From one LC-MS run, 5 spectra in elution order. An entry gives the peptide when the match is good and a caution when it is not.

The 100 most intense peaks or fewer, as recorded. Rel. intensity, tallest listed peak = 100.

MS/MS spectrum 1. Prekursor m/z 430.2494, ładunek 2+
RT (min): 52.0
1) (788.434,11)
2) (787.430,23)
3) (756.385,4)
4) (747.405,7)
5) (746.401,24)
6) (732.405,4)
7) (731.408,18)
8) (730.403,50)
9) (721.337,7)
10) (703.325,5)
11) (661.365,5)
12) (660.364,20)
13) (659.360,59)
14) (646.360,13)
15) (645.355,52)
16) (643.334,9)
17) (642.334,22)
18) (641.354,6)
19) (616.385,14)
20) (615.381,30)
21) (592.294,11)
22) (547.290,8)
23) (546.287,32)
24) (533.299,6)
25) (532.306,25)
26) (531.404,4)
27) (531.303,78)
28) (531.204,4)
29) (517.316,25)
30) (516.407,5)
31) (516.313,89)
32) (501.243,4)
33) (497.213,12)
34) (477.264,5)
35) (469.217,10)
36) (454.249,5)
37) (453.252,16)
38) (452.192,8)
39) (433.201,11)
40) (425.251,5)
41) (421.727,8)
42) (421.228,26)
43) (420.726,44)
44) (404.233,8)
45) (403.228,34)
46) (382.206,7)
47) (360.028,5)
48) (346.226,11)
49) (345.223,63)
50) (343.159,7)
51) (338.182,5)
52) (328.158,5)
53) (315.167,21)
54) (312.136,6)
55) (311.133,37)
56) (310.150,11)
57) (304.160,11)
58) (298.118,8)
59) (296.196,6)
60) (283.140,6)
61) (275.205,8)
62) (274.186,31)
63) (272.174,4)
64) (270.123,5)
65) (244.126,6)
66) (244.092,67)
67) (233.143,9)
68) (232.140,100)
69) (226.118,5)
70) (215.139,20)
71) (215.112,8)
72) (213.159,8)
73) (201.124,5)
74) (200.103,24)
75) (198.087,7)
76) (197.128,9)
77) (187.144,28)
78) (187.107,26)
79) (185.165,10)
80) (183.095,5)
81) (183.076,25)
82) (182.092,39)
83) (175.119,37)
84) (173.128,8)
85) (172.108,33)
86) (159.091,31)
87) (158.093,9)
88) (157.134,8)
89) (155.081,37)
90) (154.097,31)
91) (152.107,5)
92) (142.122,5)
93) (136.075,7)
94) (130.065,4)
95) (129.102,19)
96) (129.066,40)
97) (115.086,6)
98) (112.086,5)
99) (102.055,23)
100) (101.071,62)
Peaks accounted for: no assignments
Ranked matches: unassigned

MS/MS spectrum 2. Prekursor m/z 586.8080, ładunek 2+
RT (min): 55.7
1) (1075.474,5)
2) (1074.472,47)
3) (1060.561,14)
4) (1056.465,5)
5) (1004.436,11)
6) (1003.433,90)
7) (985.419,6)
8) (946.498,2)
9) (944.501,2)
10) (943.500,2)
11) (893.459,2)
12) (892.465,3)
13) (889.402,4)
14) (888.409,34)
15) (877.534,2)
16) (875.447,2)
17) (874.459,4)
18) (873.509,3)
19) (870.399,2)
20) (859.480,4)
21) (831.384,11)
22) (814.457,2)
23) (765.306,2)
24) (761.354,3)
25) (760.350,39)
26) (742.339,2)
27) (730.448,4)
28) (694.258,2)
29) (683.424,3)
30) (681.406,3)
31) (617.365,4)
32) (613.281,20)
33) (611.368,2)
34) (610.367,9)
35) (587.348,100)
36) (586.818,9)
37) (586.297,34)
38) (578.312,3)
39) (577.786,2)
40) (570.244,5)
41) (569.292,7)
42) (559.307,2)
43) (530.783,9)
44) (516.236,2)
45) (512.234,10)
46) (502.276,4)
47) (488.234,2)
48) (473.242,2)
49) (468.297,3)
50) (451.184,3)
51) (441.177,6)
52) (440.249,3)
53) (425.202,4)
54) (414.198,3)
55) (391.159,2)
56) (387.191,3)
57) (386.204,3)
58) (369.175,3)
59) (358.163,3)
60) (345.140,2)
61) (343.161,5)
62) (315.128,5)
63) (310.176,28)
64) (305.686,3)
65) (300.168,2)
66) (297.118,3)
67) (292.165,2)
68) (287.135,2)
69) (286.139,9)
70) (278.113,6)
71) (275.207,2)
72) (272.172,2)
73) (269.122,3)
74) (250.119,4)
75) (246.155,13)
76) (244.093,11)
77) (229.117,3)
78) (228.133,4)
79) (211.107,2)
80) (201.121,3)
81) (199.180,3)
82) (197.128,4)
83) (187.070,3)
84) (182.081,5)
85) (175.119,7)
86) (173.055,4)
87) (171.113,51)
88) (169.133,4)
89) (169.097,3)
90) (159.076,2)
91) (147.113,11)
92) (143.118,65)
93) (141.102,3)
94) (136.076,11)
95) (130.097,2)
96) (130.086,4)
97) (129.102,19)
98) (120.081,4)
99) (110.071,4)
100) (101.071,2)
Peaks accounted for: no assignments
Ranked matches: not identified
Some peaks fit a peptide that may have been co-isolated: VADGAFTSDYK, 2+, precursor 587.27. Ions: 147.113 y1 | 171.113 b2 | 286.139 b3 | 310.176 y2 | 343.161 b4 | 414.198 b5 | 425.202 y3 | 512.234 y4 | 613.281 y5 | 760.350 y6 | 831.384 y7 | 888.409 y8 | 1003.433 y9 | 1074.472 y10

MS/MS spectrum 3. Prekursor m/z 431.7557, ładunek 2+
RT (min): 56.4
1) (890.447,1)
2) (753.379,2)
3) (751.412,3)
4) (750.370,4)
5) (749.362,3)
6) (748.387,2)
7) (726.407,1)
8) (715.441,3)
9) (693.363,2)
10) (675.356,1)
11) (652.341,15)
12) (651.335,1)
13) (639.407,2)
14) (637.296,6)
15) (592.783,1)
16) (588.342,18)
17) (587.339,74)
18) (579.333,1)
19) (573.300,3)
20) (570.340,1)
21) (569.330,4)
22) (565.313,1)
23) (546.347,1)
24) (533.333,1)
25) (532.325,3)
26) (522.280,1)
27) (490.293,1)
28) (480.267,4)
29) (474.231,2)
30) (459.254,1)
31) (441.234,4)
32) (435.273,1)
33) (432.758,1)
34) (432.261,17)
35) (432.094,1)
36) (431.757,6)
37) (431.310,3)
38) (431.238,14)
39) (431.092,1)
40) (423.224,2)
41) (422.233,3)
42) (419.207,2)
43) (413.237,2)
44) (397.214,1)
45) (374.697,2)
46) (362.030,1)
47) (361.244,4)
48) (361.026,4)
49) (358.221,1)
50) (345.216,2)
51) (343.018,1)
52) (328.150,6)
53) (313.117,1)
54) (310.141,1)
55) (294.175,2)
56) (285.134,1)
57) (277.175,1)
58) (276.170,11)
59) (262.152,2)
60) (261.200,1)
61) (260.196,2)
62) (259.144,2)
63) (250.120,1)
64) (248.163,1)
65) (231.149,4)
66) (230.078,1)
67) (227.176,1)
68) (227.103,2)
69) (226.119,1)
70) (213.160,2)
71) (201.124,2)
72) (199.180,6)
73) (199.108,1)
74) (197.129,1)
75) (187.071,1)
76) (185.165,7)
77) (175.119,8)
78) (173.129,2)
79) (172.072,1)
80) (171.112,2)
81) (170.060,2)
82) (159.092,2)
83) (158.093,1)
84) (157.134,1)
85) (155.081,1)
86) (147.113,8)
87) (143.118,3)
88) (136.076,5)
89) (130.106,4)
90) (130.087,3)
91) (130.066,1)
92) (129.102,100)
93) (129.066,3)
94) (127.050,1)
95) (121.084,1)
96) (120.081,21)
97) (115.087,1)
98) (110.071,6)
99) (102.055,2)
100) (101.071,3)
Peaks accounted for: no assignments
Ranked matches: no reliable match

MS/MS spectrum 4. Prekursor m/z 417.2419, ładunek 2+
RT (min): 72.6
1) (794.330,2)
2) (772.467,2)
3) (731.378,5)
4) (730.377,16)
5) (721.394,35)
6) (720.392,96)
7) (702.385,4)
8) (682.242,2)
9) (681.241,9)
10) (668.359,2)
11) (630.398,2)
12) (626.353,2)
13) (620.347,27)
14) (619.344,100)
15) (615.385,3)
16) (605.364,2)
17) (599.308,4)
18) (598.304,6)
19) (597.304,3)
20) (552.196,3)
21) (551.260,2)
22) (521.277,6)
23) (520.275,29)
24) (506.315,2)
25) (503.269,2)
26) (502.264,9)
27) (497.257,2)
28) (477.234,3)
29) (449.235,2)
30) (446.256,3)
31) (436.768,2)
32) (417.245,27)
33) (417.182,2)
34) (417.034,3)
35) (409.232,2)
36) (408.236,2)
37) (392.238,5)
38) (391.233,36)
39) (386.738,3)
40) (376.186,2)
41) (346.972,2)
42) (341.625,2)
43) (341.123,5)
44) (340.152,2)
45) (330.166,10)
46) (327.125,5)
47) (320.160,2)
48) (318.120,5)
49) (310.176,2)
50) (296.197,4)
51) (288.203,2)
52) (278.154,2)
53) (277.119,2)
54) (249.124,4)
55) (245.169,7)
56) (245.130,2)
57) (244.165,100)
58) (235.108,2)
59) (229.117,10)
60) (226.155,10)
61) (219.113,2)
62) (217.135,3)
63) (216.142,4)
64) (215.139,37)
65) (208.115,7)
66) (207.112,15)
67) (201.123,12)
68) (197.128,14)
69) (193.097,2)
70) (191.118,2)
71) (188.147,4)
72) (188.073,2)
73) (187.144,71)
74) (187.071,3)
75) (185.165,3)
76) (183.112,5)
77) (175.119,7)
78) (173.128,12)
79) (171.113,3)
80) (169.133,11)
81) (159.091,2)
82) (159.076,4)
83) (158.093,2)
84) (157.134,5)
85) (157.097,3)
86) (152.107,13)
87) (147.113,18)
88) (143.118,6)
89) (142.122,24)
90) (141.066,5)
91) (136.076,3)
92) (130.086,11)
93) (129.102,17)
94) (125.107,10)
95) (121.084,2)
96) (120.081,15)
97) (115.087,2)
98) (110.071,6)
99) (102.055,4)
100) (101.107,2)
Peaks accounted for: 619.344 y5 | 244.165 y2 | 720.392 y6 | 187.144 a2 | 215.139 b2 | 391.233 y3 | 721.394 y6 iso1 | 520.275 y4 | 620.347 y5 iso1 | 147.113 y1 | 129.102 y1-18 | 120.081 immonium F | 197.128 b2-18 | 173.128 internal TV-28 | 201.123 internal TV | 130.086 y1-17 | 229.117 internal VE | 226.155 y2-18 | 330.166 internal TVE | 502.264 y4-18 | 245.169 y2 iso1 | 521.277 y4 iso1 | 392.238 y3 iso1 | 183.112 internal TV-18 | 102.055 immonium E | 702.385 y6-18 | 188.147 a2 iso1 | 296.197 b3-18 | 216.142 b2 iso1 | 249.124 internal EF-28 | 477.234 internal TVEF | 217.135 internal FP-28 | 245.130 internal FP | 503.269 y4-18 iso1 | 101.107 immonium K | 121.084 immonium F iso1 | 376.186 internal VEF | 277.119 internal EF | 408.236 prec-18^2+ | 310.176 y5^2+
Ranked matches:
  LTVEFPK (prob. 95%)

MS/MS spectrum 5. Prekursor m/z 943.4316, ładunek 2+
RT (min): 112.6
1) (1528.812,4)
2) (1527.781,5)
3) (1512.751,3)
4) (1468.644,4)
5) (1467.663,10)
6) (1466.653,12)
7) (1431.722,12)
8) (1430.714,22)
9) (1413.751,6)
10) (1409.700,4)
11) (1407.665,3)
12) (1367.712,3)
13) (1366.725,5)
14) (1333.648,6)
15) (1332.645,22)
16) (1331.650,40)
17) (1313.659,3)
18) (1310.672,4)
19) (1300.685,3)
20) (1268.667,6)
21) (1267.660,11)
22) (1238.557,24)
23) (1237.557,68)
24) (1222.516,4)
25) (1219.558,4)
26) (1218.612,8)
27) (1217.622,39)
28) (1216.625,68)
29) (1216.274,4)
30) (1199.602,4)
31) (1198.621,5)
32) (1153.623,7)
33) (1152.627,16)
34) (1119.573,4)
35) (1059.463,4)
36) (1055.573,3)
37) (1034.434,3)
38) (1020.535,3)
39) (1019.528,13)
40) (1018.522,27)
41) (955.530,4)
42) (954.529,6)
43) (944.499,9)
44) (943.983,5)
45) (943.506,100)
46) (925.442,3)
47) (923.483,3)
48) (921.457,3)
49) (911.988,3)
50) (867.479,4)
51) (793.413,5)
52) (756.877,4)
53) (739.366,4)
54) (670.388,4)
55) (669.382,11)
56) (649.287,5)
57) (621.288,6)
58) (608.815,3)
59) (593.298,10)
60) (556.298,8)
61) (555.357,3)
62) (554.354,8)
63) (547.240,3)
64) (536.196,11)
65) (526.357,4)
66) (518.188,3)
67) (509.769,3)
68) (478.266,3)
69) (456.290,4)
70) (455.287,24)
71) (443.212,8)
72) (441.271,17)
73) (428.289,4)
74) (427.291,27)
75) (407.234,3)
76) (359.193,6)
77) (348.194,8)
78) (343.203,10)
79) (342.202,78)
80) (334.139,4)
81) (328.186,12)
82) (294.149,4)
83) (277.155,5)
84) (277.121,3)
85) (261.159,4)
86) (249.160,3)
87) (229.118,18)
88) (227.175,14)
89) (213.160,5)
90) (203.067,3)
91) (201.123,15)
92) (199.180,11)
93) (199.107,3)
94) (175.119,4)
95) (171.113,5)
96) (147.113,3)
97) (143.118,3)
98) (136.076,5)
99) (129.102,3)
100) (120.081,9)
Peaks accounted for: 1237.557 y11 | 1238.557 y11 iso1 | 536.196 b5 | 120.081 immonium F | 621.288 a6 | 649.287 b6 | 1219.558 y11-18 | 147.113 y1 | 129.102 y1-18 | 1407.665 y13 | 203.067 b2 | 518.188 b5-18
Ranked matches:
  SDFEGIPEEFDTLSDGK (prob. 35%)
Looks chimeric with: LLDIVDPTPQTVDALM[+15.9949]K, 2+, precursor 943.00. Ions: 227.175 b2 | 294.149 y2 | 342.202 b3 | 407.234 y3 | 455.287 b4 | 478.266 y4 | 554.354 b5 | 593.298 y5 | 669.382 b6 | 793.413 y7 | 867.479 b8 | 1018.522 y9 | 1119.573 y10 | 1216.625 y11 | 1331.650 y12 | 1430.714 y13

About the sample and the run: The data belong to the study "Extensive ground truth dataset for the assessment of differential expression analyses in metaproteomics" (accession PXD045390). Proteins were subjected to digestion with trypsin. Precursors were fragmented using HCD; instrument: Orbitrap Exploris 480.